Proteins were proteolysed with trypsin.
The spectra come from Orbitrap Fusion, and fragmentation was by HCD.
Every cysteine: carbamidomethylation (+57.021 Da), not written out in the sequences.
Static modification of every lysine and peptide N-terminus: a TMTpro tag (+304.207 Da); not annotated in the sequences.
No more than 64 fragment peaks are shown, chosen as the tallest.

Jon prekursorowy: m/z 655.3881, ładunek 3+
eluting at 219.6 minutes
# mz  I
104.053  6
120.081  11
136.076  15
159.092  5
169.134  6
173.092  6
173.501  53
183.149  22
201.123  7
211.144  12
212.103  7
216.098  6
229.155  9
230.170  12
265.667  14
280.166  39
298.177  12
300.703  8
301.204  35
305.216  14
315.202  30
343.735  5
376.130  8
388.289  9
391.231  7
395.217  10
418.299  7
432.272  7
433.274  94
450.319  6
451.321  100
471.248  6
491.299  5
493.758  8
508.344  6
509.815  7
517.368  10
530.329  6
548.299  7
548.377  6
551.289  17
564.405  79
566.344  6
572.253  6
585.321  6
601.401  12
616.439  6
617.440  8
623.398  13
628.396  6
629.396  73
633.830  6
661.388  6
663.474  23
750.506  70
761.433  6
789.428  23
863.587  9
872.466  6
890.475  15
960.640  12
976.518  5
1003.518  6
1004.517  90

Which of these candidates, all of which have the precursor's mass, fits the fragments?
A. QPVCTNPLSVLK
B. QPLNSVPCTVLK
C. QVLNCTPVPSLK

Option A, QPVCTNPLSVLK.

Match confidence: 99%
Peak identities:
y1	451.32
b1	433.27
b6	1004.52
y2	564.41
b3	629.40
y4	750.51
internal PLS-H2O	280.17
b4	789.43
y3	663.47
internal PL-CO	183.15
b5	890.48
cleaved tag	305.22
a3	601.40
internal PL	211.14
y6	960.64
internal PLS	298.18
y5	863.59
internal CTN	376.13
internal NP	212.10
internal LS	201.12
b2	530.33
internal TN	216.10
internal PVCTN	572.25
b5-H2O	872.47
a4	761.43
a6	976.52